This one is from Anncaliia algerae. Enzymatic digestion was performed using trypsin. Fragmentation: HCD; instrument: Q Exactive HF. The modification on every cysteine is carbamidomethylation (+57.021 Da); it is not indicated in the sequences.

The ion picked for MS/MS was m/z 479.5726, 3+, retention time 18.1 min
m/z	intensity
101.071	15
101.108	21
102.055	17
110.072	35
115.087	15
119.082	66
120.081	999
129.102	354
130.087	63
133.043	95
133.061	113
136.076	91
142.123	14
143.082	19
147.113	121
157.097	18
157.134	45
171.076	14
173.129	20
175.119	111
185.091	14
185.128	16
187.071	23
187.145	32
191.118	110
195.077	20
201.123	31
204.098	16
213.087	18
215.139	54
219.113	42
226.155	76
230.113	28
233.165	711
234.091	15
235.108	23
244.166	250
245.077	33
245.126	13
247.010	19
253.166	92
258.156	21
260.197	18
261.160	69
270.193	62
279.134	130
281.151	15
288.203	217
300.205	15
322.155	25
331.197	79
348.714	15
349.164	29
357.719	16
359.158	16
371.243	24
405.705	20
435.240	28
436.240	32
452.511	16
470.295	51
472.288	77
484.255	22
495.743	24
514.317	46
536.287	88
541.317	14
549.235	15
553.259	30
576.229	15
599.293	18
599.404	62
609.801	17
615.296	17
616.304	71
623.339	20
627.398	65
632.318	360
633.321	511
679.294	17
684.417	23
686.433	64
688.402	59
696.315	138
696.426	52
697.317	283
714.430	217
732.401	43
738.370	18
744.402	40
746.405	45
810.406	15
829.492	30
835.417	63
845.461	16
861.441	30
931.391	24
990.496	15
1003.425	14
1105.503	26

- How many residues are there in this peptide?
  12 residues.

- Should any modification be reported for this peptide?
  No, there is none to report.

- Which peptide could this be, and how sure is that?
  FALDEESNKDIR
Assignment confidence: high

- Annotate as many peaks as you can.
  175.12 [y1 +R] | 288.20 [y2 +I] | 732.40 [y6] | 861.44 [y7 +E] | 990.50 [y8 +E] | 495.74 [y8++] | 1105.50 [y9 +D] | 553.26 [y9++] | 609.80 [y10++ +L] | 219.11 [b2 +FA] | 270.19 [y2-H2O] | 191.12 [a2] | 101.11 [imm(K)] | 102.06 [imm(E)] | 120.08 [imm(F)]